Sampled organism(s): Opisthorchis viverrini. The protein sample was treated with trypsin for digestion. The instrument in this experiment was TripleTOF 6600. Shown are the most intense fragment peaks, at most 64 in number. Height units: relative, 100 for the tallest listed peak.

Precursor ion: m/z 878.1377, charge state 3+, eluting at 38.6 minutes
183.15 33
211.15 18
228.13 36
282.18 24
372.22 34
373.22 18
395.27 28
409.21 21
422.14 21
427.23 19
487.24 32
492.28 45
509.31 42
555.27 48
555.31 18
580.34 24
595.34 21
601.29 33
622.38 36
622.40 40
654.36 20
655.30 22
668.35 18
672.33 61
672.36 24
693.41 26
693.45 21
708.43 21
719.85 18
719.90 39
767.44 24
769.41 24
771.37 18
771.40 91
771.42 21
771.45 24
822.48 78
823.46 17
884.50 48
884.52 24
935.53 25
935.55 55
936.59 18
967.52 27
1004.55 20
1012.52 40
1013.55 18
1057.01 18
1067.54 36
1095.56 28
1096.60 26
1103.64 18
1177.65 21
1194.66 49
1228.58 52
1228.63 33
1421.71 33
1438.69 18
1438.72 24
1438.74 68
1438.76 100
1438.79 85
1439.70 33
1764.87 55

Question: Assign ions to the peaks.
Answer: 372.22 = y3, 487.24 = y4, 601.29 = y5, 672.33 = y6, 771.40 = y7, 884.50 = y8, 1228.63 = y11, 1438.76 = y13, 769.41 = y14(2+), 228.13 = b2, 509.31 = b5, 622.38 = b6, 822.48 = b8, 935.55 = b9, 1194.66 = b11, 655.30 = y6-17, 1421.71 = y13-17, 492.28 = b5-17, 1177.65 = b11-17, 282.18 = int. PLA, 595.34 = int. PLALAE

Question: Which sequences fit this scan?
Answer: INPLALAELC(cam)VPISEQLVANDPQK
Posterior probability: 0.99
Runners-up: none close